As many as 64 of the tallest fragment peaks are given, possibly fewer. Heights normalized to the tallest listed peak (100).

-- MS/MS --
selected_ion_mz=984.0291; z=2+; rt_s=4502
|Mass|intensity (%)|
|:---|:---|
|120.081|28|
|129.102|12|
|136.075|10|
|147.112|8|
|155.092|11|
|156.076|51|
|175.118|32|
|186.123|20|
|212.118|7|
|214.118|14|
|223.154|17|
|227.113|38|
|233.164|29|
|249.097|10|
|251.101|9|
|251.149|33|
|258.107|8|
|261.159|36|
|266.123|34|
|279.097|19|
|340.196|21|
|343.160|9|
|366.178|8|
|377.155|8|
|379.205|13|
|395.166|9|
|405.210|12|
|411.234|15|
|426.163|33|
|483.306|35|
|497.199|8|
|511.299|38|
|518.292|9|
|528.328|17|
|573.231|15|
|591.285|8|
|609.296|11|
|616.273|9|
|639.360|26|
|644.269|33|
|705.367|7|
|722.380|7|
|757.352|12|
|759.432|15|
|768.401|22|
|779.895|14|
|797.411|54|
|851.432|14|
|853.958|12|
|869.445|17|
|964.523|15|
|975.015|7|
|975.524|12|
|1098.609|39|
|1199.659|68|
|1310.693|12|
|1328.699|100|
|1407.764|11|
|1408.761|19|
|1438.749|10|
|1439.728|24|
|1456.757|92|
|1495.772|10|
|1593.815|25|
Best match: FLLHQETLPEQLLTER - very strong
Modifications: none
Elemental formula: C89H143N23O27
Intensity explained: 66%
Bonds covered: 10 of 15
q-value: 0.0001
Precursor neutral mass: 1966.044 Da
Peak labels: 120.081 F immonium | 175.118 y1 | 223.154 internal-LH-CO | 233.164 a2 | 251.149 internal-LH | 258.107 internal-QE | 261.159 b2 | 266.123 internal-HQ | 377.155 internal-HQE-H2O | 379.205 internal-LHQ | 395.166 internal-HQE | 405.210 y3 | 483.306 a4 | 511.299 b4 | 518.292 y4 | 639.360 b5 | 759.432 y6 | 768.401 b6 | 797.411 y13++ | 851.432 b7-H2O | 853.958 y14++ | 869.445 b7 | 964.523 b8-H2O | 975.015 precursor-H2O++ | 975.524 precursor-NH3++ | 1098.609 y9 | 1199.659 y10 | 1310.693 y11-H2O | 1328.699 y11 | 1438.749 y12-H2O | 1439.728 y12-NH3 | 1456.757 y12 | 1593.815 y13

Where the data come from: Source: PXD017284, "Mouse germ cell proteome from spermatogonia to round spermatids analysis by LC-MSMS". Source species: Mus musculus. Recorded for this sample: material: male germ cells; fraction: fraction 2. Cleavage enzyme: trypsin. MS2 spectra: HCD, acquired on Q Exactive HF.